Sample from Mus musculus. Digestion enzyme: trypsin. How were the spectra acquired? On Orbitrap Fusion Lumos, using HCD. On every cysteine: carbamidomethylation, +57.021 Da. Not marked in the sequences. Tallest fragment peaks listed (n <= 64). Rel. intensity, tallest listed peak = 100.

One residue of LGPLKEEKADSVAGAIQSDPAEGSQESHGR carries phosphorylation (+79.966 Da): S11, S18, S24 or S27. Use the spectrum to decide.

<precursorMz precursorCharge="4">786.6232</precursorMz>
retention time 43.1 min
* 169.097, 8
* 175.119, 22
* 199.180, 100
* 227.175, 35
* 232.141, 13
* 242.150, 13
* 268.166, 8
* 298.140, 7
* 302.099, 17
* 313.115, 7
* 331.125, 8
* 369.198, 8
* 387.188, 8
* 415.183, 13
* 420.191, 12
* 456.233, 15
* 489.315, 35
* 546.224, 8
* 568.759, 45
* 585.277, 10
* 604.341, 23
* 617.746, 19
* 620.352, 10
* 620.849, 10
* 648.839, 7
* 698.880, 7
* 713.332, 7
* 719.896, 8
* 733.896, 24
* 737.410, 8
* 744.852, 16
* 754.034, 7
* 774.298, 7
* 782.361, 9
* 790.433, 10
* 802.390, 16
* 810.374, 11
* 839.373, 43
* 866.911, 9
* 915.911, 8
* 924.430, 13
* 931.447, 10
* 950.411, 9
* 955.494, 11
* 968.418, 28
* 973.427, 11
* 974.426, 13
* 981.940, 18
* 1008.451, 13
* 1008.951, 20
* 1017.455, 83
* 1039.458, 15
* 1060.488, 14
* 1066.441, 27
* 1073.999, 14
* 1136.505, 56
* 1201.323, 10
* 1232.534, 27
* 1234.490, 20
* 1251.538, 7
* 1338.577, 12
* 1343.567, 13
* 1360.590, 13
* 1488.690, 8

Ion(s) y4 at 456.233, y5 at 585.277 and y6 at 713.332: match for S24, no match for S27. The observation of y11(2+) at 617.746, b19(2+) at 955.494 and y11 at 1234.490 is consistent with S24 and inconsistent with S18. S24, not S11, is consistent with y11(2+) at 617.746, b15(2+) at 733.896 and y11 at 1234.490. The modification resides on S24; written in full, LGPLKEEKADSVAGAIQSDPAEGS[Phospho]QESHGR.

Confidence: high
Assignments: y1 at 175.119, y2 at 232.141, internal-GAI at 242.150, b3 at 268.166, internal-PAE at 298.140, internal-QSD-H2O at 313.115, internal-QSD at 331.125, y3 at 369.198, internal-KEE at 387.188, y8-H3PO4(2+) at 420.191, y4 at 456.233, y11-H3PO4(2+) at 568.759, y5 at 585.277, y11(2+) at 617.746, y6 at 713.332, b15(2+) at 733.896, y14-NH3(2+) at 774.298, p-NH3(4+) at 782.361, b16(2+) at 790.433, y8-H3PO4 at 839.373, b19(2+) at 955.494, y9-H3PO4 at 968.418, y10-H3PO4 at 1039.458, y11-H3PO4 at 1136.505, y11 at 1234.490, y12-H3PO4 at 1251.538, y13-H3PO4 at 1338.577